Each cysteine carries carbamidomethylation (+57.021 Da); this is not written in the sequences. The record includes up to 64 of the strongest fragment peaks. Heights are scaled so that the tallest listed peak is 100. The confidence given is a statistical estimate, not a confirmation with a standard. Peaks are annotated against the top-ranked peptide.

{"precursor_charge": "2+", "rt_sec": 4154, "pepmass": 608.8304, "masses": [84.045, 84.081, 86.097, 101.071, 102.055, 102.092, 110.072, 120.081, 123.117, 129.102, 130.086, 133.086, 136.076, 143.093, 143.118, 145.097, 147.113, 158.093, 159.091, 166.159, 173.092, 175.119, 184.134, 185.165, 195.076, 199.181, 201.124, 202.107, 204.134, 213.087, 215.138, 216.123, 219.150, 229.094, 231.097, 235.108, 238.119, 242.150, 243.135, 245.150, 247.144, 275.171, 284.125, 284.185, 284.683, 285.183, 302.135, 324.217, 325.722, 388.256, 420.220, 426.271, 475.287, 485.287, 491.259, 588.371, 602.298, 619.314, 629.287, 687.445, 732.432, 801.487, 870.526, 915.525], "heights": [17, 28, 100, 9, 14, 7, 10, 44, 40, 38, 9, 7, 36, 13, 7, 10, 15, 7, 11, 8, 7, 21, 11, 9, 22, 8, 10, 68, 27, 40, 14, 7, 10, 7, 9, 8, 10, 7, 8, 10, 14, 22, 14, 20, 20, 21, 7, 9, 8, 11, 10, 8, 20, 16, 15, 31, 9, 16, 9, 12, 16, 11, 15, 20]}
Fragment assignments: y1 +K (147.11); y2 +G (204.13); y3 +A (275.17); y4 +L (388.26); y5 +S (475.29); y6 +L (588.37); y7 +V (687.45); y8 +N (801.49); y9 +N (915.53); b2 +[Acetyl]-ST (231.10); b3 +A (302.14); b6 +NNV (629.29); y1-H2O (129.10); y1-NH3 (130.09); b2-H2O (213.09); b3-H2O (284.13); a1 (102.06); int(LAG) (242.15); imm(K-NH3) (84.08); imm(L/I) (86.10)
Candidate: [Acetyl]-STANNVLSLAGK 99%
PTMs: acetylation on the N-terminus
Formula: C51H89N15O19
Calculated monoisotopic mass: 1215.6459 Da
Protein's organism: Ectocarpus siliculosus

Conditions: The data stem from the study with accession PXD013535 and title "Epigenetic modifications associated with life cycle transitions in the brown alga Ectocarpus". Sample from Ectocarpus siliculosus. Experimental condition: strain: Ec32; material: histones from isolated nuclei; extract: acid-extracted histones, SDS-PAGE gel band, protease digest. Proteolytic enzyme: trypsin. Instrument: Q Exactive HF-X (fragmentation by HCD).